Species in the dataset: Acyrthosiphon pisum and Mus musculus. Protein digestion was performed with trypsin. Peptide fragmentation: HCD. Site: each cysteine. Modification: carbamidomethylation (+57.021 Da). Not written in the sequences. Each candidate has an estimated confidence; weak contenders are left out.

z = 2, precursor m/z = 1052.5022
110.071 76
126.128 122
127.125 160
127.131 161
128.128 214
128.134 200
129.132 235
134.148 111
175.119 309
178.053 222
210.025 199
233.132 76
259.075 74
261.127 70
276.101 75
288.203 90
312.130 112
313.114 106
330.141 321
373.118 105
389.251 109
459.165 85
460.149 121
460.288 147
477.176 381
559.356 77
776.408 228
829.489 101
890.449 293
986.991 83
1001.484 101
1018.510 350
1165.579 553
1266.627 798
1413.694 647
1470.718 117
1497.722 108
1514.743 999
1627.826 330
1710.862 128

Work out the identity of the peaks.
mz,ion
175.12,y1
288.20,y2
389.25,y3
460.29,y4
559.36,y5
776.41,y7
890.45,y8
1018.51,y9
1165.58,y10
1266.63,y11
1413.69,y12
1514.74,y13
1627.83,y14
330.14,b3
477.18,b4
1001.48,y9-NH3
1497.72,y13-NH3
1710.86,y15-CH4SO
312.13,b3-H2O
313.11,b3-NH3
459.17,b4-H2O
460.15,b4-NH3
233.13,int. M[Oxidation]I-CO
261.13,int. M[Oxidation]I
276.10,int. QM[Oxidation]

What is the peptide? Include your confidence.
NSQM[Oxidation]ITFTFQNGCVATLR
Confidence: very strong

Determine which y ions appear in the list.
y1, y2, y3, y4, y5, y7, y8, y9, y10, y11, y12, y13 and y14.

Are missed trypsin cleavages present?
None present.